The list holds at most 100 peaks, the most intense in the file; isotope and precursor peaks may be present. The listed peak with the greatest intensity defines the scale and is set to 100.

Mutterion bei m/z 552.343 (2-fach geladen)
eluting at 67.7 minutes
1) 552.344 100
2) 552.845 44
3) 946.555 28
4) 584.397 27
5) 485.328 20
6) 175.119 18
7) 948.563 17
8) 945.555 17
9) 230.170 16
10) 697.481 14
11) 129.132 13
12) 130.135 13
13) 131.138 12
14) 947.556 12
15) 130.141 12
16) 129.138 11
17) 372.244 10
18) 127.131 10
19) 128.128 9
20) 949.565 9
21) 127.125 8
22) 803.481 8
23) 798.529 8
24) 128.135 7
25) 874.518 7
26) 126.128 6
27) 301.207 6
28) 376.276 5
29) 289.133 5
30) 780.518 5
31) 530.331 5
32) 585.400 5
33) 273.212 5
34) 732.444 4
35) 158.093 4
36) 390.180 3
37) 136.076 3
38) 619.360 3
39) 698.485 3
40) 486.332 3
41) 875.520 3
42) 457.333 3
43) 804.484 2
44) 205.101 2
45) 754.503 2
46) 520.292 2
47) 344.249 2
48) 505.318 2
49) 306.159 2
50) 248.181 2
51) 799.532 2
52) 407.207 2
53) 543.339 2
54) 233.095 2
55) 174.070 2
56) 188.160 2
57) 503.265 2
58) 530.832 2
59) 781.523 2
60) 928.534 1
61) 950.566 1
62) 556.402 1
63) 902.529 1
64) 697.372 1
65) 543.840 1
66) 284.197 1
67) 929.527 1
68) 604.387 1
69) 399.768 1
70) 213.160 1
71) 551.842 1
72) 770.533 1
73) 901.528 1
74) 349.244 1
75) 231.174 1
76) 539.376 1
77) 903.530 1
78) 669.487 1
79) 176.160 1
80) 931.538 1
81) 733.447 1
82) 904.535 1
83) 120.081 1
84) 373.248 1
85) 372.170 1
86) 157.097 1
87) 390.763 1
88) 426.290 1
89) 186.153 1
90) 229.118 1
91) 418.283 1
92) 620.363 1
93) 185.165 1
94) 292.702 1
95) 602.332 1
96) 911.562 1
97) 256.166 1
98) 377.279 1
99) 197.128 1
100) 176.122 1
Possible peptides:
1. [+229.1629]-AAIVLTMR - confident
Modified residues: a TMT 6/10/11-plex tag on the N-terminus; Molecular formula: C46[13C]4H91N12[15N]O12S; Monoisotopic mass: 1102.6735 Da; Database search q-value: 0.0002; Species: Drosophila melanogaster; Neutral mass: 1102.671 Da; Order not shown by the fragments: none
Fragment matches:
mz,ion
552.344,precursor++
552.845,precursor++ isotope
584.397,b4
485.328,b3
175.119,y1
230.170,tag ion
697.481,b5
129.132,reporter ion
130.135,reporter ion
131.138,reporter ion
130.141,reporter ion
129.138,reporter ion
372.244,b2
127.131,reporter ion
128.128,reporter ion
127.125,reporter ion
803.481,y7
798.529,b6
128.135,reporter ion
126.128,reporter ion
301.207,b1
289.133,y2-NH3
780.518,b6-H2O
585.400,b4 isotope
273.212,a1
732.444,y6
158.093,y1-NH3
390.180,y3-NH3
619.360,y5
698.485,b5 isotope
486.332,b3 isotope
457.333,a3
804.484,y7 isotope
205.101,int. TM-CO
520.292,y4
344.249,a2
306.159,y2
799.532,b6 isotope
407.207,y3
543.339,precursor-H2O++
233.095,int. TM
503.265,y4-NH3
781.523,b6-H2O isotope
556.402,a4
543.840,precursor-H2O++ isotope
284.197,int. AIV
213.160,int. IV
770.533,a6
231.174,tag ion isotope
669.487,a5
733.447,y6 isotope
373.248,b2 isotope
620.363,y5 isotope
185.165,int. IV-CO
602.332,y5-NH3
911.562,b7-H2O
176.122,y1 isotope

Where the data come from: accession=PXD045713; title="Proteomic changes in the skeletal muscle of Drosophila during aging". Taxon: Drosophila melanogaster. Sample conditions: run type: fraction series; strain: w1118; material: thorax (skeletal muscle), male; mixed conditions: age 1 week and 8 weeks; fraction: 14. Digest: trypsin. Spectra were recorded on Orbitrap Fusion using HCD fragmentation.